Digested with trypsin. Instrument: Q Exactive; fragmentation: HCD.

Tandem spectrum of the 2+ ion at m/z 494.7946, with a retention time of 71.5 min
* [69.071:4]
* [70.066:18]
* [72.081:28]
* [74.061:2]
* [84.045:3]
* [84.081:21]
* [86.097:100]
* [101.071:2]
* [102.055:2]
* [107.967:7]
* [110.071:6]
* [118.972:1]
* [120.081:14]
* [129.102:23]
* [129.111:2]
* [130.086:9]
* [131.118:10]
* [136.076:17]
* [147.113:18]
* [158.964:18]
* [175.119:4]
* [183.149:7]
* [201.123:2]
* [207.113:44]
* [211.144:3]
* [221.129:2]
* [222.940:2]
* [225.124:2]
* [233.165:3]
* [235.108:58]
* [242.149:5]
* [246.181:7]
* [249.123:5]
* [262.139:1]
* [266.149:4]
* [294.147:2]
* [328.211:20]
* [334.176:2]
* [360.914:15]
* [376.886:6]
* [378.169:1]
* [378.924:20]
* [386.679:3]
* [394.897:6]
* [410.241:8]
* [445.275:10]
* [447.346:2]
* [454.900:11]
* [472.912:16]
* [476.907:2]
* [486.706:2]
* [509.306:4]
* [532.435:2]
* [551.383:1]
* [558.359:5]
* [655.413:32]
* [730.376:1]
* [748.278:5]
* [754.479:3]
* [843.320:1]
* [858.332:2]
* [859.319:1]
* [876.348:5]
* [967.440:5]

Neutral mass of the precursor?
M = (m/z − 1.00728) × 2 = 987.575 Da.

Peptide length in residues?
9 residues.

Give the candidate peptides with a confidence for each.
AYVPIAQVK
Assignment confidence: almost certain

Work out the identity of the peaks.
70.07  imm(P)
72.08  imm(V)
84.05  imm(Q-NH3)
84.08  imm(K-NH3)
86.10  imm(L/I)
101.07  imm(Q)
129.10  y1-H2O
130.09  y1-NH3
136.08  imm(Y)
147.11  y1
183.15  int PI-CO
207.11  a2
211.14  int PI
235.11  b2
246.18  y2
328.21  y6^2+
334.18  b3
410.24  int PIAQ
445.28  y4
509.31  int PIAQV
558.36  y5
655.41  y6
754.48  y7